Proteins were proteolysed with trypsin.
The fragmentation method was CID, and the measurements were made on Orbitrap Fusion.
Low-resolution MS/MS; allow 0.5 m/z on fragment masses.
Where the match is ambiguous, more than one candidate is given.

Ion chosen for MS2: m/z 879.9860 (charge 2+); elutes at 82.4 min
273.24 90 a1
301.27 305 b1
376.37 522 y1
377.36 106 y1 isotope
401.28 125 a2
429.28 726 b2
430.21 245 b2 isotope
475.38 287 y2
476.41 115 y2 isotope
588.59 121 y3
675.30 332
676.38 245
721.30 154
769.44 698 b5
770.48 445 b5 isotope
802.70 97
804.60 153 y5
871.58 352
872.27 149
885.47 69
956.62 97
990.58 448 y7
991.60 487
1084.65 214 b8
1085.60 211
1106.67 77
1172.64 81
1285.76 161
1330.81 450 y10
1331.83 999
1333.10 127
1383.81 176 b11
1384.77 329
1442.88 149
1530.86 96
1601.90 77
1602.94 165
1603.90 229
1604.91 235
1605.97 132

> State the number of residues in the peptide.
Peptide length = 12 residues.

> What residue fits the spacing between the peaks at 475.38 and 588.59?
A gap of 113.21 fits leucine or isoleucine (L/I), residue mass 113.08.

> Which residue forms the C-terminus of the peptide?
Lysine (K).

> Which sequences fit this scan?
- [TMT6plex]-AQPQDDAESLVK[TMT6plex] 99%

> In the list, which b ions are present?
b1, b2, b5, b8 and b11.

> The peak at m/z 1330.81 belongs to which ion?
The peak at m/z 1330.81 is assigned to y10, which represents the last 10 residues (PQDDAESLVK), charge 1+.